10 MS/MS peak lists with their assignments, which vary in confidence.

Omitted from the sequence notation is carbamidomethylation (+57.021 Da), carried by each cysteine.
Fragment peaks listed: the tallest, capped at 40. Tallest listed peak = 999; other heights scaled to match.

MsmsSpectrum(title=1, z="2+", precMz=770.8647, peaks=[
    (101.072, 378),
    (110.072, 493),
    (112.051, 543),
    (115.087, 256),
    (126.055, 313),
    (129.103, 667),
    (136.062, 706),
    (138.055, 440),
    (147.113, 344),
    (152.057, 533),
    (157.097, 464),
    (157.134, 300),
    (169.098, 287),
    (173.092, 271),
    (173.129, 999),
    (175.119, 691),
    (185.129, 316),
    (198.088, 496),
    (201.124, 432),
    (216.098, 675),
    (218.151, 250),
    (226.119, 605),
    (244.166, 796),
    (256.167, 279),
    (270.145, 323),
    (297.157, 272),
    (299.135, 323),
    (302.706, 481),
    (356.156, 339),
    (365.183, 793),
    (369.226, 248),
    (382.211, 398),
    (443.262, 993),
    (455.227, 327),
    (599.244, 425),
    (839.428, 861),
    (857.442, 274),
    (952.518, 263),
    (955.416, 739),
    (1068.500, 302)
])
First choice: VGTNTIGEAVTSS[Phospho]PK [75%]; VGTNTIGEAVTS[Phospho]SPK [5%]; VGTNTIGEAVT[Phospho]SSPK [5%]
Source protein: SET-3 (set-3, Q7SDP1) | Location: 391-405
Peak identities for the leading candidate:
244.17 y2+
955.42 y9+
129.10 a2+
157.10 b2+
599.24 y5+
147.11 y1+
455.23 b5-H2O+
1068.50 y10+
857.44 y9-H3PO4+

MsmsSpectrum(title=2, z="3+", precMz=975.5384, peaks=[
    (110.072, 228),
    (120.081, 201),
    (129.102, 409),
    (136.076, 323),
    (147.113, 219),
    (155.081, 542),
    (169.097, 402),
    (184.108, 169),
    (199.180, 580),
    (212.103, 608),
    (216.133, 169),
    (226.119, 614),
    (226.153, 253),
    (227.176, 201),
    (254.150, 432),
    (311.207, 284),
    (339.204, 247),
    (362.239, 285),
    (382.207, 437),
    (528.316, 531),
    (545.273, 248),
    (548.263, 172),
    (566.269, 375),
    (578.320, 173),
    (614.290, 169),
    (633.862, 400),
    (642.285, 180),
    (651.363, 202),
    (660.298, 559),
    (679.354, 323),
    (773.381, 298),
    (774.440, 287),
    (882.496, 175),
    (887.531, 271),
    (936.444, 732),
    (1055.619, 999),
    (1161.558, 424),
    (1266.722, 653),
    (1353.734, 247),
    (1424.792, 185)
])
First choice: LLPGVQYDIYPAGIASPNPALNQAVSKK [90%]
PTMs: none | Source protein: MIF4G domain-containing protein (NCU07868, U9WGE0) | Location: 906-933 | Order taken from the database: P3-I14, P17-N18, P19-A20, N22-V25, S26-K27
Peak identities:
1055.62 y10+
1266.72 y12+
226.12 int. PAG
199.18 a2+
660.30 int. PGVQYD
528.32 y10++
382.21 int. PGVQ
254.15 int. PGV
129.10 y1-H2O+
633.86 y12++
136.08 imm Y
774.44 y7+
362.24 y3+
887.53 y8+
545.27 int. PGVQY
1353.73 y13+
339.20 int. PAGI
147.11 y1+
227.18 b2+
1424.79 y14+

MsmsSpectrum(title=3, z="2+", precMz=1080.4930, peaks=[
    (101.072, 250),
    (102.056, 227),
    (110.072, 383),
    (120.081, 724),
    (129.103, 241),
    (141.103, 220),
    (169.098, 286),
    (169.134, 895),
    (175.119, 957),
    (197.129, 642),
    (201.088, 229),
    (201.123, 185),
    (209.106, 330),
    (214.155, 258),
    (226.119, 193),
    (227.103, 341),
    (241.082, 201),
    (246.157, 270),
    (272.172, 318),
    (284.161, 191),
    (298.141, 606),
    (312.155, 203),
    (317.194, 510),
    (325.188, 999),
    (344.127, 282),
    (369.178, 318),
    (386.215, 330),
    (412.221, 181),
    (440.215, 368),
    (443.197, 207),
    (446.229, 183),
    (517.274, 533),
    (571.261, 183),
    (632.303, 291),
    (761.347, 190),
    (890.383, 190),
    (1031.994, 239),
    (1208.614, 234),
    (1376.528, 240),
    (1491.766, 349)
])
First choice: MDPVQPVSPVSPLMES[Phospho]PNR [70%]; MDPVQPVSPVS[Phospho]PLMESPNR [20%]
Source protein: Polarized growth protein Boi2 (NCU06648, Q7S7I3) | Location: 350-368
Peak identities for the leading candidate:
175.12 y1+
1491.77 y14-H3PO4+
386.22 y3+
344.13 b3+
101.07 imm Q
1208.61 y11-H3PO4+
102.06 imm E
443.20 b4+
571.26 b5+

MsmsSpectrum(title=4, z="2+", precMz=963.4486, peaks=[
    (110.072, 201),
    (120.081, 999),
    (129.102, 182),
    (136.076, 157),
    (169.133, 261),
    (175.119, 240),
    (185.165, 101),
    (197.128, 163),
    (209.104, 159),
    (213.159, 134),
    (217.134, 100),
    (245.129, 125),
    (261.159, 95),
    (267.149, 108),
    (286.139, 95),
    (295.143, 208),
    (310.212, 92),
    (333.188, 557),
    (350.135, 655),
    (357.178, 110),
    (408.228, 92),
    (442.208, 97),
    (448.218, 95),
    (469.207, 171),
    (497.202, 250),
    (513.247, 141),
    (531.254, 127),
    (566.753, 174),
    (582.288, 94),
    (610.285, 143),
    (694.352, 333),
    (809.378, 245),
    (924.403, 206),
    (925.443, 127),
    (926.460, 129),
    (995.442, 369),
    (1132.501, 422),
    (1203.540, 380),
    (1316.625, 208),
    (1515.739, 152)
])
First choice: SDFFLLAHADDFVDSAR [90%]
PTMs: none | Source protein: Eukaryotic translation initiation factor 3 subunit E (int-6, Q7S519) | Location: 340-356 | Order taken from the database: S1-F3, F12-V13, S15-A16
Peak identities:
120.08 imm F
350.14 b3+
333.19 y3+
1132.50 y10+
1203.54 y11+
995.44 y9+
694.35 y6+
497.20 b4+
809.38 y7+
175.12 y1+
295.14 int. FF
1316.63 y12+
924.40 y8+
110.07 imm H
566.75 y10++
469.21 a4+
209.10 int. AH
610.29 b5+
267.15 int. FF-CO
261.16 int. FL
448.22 y4+
582.29 a5+
408.23 int. FFL

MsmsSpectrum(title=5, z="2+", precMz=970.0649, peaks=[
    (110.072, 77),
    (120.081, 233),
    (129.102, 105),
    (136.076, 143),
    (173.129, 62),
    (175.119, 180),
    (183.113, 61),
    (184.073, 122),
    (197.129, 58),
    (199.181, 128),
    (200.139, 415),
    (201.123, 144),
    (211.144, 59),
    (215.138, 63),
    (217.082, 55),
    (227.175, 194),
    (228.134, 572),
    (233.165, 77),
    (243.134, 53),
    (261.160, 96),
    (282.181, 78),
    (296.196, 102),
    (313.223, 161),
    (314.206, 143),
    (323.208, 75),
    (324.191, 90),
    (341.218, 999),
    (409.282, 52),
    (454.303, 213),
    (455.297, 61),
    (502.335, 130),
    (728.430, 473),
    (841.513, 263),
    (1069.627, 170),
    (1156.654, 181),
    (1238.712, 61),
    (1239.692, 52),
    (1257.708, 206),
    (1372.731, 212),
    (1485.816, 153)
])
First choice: NLLLLDTSVELPETLIR [99%]
PTMs: none | Source protein: Nuclear pore complex subunit Nup192 (NCU00273, Q7RZU0) | Location: 615-631 | Order taken from the database: N1-L2, V9-E10, P12-E13, T14-I16
Peak identities:
341.22 b3+
228.13 b2+
728.43 y6+
200.14 a2+
841.51 y7+
454.30 b4+
1372.73 y12+
1257.71 y11+
227.18 int. LL
1156.65 y10+
175.12 y1+
1069.63 y9+
313.22 a3+
1485.82 y13+
502.34 y4+
199.18 int. LL-CO
324.19 b3-NH3+
323.21 b3-H2O+
215.14 int. TL
211.14 int. LP
197.13 int. TL-H2O
217.08 int. DT
243.13 int. EL
1239.69 y11-H2O+

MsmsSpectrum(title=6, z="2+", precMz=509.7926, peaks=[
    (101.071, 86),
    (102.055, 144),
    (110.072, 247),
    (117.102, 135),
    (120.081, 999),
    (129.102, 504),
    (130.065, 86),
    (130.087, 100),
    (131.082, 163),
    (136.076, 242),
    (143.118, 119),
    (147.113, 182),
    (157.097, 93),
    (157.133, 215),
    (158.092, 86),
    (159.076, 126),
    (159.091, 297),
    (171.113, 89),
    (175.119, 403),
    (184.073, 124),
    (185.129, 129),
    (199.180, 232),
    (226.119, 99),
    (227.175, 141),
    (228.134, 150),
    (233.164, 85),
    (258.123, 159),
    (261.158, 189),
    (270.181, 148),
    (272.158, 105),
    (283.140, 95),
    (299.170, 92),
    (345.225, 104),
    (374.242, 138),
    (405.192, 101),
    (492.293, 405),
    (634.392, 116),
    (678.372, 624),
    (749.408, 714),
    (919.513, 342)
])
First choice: VGIAWFVAR [99%]
PTMs: none | Source protein: ATP-dependent DNA helicase II subunit 1 (mus-51, Q7SA95) | Location: 411-419 | Order taken from the database: V7-A8
Peak identities:
120.08 imm F
749.41 y6+
678.37 y5+
129.10 a2+
492.29 y4+
175.12 y1+
919.51 y8+
159.09 imm W
157.13 int. IA-CO
258.12 int. AW
270.18 b3+
185.13 int. IA
143.12 int. GI-CO
345.23 y3+
405.19 int. AWF
157.10 b2+
171.11 int. GI
158.09 y1-NH3+

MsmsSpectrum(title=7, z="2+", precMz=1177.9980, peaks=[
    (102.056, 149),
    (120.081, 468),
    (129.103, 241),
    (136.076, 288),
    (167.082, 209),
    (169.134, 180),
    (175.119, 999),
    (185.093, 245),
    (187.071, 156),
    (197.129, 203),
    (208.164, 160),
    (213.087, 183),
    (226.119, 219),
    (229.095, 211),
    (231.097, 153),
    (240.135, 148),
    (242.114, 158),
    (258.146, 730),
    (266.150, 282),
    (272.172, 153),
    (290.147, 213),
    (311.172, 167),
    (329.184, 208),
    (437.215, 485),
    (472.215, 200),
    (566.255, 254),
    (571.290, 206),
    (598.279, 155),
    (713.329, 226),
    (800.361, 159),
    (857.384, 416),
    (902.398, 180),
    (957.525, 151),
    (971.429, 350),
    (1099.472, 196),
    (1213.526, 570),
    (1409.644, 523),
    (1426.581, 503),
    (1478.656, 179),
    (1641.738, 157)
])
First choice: SGLAGETYS[Phospho]PVNQNGSFEFDR [98%]
PTMs: phosphorylation on S9 | Source protein: PH domain-containing protein (NCU07876, Q7SB17) | Location: 44-64 | Order taken from the database: S1-L3, G5-S9, P10-V11
Peak identities:
175.12 y1+
258.15 b3+
1213.53 y10+
1409.64 y12+
437.22 y3+
120.08 imm F
857.38 y7+
971.43 y8+
136.08 imm Y
566.26 y4+
713.33 y5+
290.15 y2+
329.18 b4+
197.13 int. PV
1099.47 y9+
213.09 int. ET-H2O
169.13 int. PV-CO
1478.66 y13-H3PO4+
311.17 b4-H2O+
800.36 y6+
1641.74 y14-H3PO4+
187.07 int. GE
598.28 b7-H2O+
231.10 int. ET
102.06 imm E
240.14 b3-H2O+

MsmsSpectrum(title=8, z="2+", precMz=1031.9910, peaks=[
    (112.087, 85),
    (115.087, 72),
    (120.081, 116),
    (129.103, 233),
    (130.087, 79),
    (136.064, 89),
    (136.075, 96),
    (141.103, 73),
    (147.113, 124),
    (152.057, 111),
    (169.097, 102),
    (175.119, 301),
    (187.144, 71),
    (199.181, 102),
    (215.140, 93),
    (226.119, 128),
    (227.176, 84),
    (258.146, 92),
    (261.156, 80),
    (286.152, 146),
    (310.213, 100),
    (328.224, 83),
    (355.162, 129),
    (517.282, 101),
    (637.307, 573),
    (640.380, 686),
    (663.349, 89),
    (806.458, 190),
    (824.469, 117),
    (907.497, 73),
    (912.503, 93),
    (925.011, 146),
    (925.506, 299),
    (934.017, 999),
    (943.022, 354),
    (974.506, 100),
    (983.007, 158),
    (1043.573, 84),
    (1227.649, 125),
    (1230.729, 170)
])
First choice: REGPQS[Phospho]PLLTPS[Phospho]PGPLTR [55%]; REGPQS[Phospho]PLLT[Phospho]PSPGPLTR [35%]
Source protein: UDP-glucose 6-dehydrogenase (NCU08228, Q7S3L5) | Location: 14-31
Peak identities for the leading candidate:
640.38 y6+
637.31 b6-H3PO4+
175.12 y1+
806.46 y8-H3PO4+
1230.73 y12-H3PO4+
983.01 p-H3PO4++
286.15 b2+
310.21 int. LLT-H2O
112.09 imm R-NH3
328.22 int. LLT
907.50 y9-H3PO4+

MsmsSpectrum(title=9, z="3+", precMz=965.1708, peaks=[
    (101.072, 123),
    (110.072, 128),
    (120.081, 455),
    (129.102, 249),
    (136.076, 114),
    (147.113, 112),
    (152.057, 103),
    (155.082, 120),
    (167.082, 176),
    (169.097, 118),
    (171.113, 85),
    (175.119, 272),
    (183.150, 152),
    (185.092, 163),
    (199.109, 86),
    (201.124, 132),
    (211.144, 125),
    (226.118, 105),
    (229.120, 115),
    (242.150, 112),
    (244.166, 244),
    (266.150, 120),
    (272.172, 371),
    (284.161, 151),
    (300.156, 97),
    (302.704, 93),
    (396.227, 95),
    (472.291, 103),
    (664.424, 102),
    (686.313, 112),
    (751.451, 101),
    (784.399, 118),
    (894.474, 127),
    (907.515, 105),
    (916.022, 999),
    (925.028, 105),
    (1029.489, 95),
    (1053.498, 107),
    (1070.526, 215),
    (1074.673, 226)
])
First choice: QRAEALDTANPGLQQQPLLS[Phospho]PLLSPR [55%]; QRAEALDTANPGLQQQPLLSPLLS[Phospho]PR [35%]
Source protein: DUF202 domain-containing protein (NCU07401, V5IPU3) | Location: 66-91
Peak identities for the leading candidate:
272.17 y2+
175.12 y1+
1074.67 y10-H3PO4+
1070.53 b10+
101.07 a1+
784.40 b7+
1053.50 b10-NH3+
472.29 y4+
664.42 y6-H2O+
751.45 y7-H3PO4+
300.16 int. ALD
396.23 int. PGLQ

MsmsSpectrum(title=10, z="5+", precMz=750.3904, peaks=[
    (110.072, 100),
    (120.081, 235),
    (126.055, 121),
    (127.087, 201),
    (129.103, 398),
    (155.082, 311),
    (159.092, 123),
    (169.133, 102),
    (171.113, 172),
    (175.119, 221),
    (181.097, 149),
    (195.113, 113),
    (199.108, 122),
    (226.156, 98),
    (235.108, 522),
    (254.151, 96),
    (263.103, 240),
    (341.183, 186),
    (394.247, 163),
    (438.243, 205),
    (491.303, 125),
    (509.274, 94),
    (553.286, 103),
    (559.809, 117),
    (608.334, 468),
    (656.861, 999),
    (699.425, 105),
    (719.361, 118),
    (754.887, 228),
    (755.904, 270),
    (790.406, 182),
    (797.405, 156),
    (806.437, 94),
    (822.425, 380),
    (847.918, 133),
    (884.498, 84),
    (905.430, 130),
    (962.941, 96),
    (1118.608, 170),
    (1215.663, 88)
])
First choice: GPVSPAPS[Phospho]IQQQSKTPPVVASTPTPPPAKPTAPSHGR [25%]; GPVSPAPSIQQQSKTPPVVAST[Phospho]PTPPPAKPTAPSHGR [25%]; GPVSPAPSIQQQSKT[Phospho]PPVVASTPTPPPAKPTAPSHGR [20%]; GPVSPAPSIQQQSKTPPVVAS[Phospho]TPTPPPAKPTAPSHGR [10%]; other [20%]
Peak identities for the leading candidate:
656.86 y13++
608.33 y12++
822.43 y8+
155.08 b2+
175.12 y1+
127.09 a2+
341.18 b4+
171.11 int. VA
1118.61 y11+
394.25 int. PPAK
181.10 int. TP-H2O
491.30 int. PPPAK
199.11 int. TP
559.81 y11++
195.11 int. PP
553.29 y5+
110.07 imm H
226.16 a3+
254.15 b3+
509.27 b6+
806.44 y16++
1215.66 y12+

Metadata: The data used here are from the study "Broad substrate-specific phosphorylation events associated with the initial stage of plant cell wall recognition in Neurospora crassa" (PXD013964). Species sampled: Neurospora crassa. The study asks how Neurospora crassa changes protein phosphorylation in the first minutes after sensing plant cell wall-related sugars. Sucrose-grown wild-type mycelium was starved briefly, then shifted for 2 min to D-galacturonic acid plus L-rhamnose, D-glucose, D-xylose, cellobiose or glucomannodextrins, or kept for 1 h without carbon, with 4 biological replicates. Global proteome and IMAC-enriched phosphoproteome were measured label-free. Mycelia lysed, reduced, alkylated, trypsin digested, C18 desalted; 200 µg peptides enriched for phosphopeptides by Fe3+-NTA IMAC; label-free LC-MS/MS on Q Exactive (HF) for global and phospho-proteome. Digestion enzyme: trypsin.